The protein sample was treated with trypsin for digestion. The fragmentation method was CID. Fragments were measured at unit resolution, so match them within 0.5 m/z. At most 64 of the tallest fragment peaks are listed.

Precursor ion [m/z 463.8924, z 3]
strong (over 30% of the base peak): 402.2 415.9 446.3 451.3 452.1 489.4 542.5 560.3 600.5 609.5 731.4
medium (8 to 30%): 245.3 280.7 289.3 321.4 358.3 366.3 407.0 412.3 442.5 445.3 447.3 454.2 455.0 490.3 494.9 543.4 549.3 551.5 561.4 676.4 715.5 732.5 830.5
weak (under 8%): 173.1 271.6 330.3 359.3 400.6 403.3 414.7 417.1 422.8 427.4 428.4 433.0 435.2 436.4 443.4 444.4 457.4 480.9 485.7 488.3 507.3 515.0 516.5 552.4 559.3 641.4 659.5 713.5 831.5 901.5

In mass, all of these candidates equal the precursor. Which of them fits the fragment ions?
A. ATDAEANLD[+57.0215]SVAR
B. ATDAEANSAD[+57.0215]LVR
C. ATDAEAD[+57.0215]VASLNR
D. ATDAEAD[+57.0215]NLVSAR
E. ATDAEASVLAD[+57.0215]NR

Candidate C, ATDAEAD[+57.0215]VASLNR.

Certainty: 0.85
Fragment matches:
y2	289.3
y3	402.2
y4	489.4
y4^2	245.3
y5	560.3
y6	659.5
y6^2	330.3
y9^2	516.5
y11^2	609.5
b2	173.1
b5	488.3
b6	559.3
b7	731.4
b7^2	366.3
b8	830.5
b8^2	415.9
b9	901.5
b9^2	451.3
b10^2	494.9
b11^2	551.5
y6-H2O^2	321.4
b8-H2O^2	407.0
b9-H2O^2	442.5
b11-H2O^2	542.5
y3 iso1	403.3
y4 iso1	490.3
y5 iso1	561.4
b7 iso1	732.5